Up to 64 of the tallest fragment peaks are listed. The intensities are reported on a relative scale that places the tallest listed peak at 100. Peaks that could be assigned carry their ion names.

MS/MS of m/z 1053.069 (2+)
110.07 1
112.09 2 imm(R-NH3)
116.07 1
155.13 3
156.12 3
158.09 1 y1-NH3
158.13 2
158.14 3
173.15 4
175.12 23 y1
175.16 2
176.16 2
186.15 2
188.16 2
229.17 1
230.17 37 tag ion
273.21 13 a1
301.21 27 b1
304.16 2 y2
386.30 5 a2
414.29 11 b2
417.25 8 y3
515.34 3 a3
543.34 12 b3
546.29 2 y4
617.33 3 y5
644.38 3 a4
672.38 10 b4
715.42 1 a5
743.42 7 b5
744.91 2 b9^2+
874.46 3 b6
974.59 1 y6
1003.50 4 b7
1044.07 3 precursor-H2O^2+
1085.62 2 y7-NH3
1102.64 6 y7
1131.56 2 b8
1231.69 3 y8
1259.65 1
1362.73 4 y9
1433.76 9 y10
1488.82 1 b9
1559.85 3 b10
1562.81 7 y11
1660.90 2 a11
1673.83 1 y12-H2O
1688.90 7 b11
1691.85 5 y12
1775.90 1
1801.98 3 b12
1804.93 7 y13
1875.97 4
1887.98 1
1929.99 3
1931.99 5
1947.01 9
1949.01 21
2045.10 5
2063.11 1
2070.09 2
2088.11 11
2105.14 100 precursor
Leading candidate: (tmt)-ALEEAMEQK(tmt)AELER (near certain, 99%)
Elemental formula: C84[13C]8H155N21[15N]2O30S
Monoisotopic mass: 2104.1240 Da
Explained intensity: 79%
Bonds covered: 13 of 13
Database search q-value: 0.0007

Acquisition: The analysed material came from Homo sapiens. Recorded for this sample: strain: iPSC line with NKX2-1 GFP and SFTPC tdTomato reporters; material: iPSC-derived alveolar epithelial type 2 cells; genotype: doxycycline-inducible KRAS G12D in AAVS1; extract: whole proteome; tmt mix: doxycycline vs vehicle. The digest was prepared with trypsin. For these measurements the instrument was Q Exactive HF-X. Processing: isotope clusters collapsed and converted to charge 1; other peaks left as measured.